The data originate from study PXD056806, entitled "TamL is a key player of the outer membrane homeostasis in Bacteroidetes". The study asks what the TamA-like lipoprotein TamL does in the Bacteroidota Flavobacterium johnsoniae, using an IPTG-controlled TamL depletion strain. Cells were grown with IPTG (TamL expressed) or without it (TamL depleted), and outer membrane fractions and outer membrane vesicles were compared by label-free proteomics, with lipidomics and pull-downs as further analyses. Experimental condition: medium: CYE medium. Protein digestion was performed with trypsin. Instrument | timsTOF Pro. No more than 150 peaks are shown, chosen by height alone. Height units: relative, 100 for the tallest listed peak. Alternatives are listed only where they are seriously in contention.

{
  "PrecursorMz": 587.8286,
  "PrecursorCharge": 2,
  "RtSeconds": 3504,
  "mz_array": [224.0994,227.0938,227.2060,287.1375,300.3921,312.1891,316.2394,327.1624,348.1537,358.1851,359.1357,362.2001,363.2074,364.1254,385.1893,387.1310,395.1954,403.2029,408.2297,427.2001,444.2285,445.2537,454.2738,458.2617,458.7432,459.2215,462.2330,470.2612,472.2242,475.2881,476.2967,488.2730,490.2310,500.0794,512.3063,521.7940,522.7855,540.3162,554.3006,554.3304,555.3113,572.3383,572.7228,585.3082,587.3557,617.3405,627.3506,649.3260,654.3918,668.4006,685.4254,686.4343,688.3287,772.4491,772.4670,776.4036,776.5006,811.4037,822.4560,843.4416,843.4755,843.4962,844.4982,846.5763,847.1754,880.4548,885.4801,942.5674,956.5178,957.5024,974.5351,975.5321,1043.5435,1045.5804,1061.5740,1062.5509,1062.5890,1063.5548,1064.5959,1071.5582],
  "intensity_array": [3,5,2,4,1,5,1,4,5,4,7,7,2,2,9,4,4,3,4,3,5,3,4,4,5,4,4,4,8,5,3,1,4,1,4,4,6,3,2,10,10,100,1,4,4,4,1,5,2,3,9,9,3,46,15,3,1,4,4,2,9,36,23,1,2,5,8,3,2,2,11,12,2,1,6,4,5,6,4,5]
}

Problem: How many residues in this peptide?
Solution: 11 amino acid residues.

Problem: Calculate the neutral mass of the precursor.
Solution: The neutral mass is 1173.643 Da, from (m/z − 1.00728) × 2.

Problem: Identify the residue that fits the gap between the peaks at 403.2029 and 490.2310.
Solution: Between the peaks lies a gap of 87.0281, matching serine (S), for which the residue mass is 87.0320.

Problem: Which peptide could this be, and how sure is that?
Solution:
1. ISMASIPLTNK - near certain, 99%

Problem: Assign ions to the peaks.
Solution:
- 362.20: y3
- 363.21: y3 isotope
- 385.19: b4-H2O
- 403.20: b4
- 458.26: y4-NH3
- 472.22: b5-H2O
- 475.29: y4
- 490.23: b5
- 554.33: y5-H2O
- 555.31: y5-NH3
- 572.34: y5
- 585.31: b6-H2O
- 668.40: y6-NH3
- 685.43: y6
- 772.45: y7
- 843.50: y8
- 844.50: y8 isotope
- 956.52: y9-H2O
- 957.50: y9-NH3
- 974.54: y9
- 975.53: y9 isotope
- 1043.54: y10-H2O
- 1061.57: y10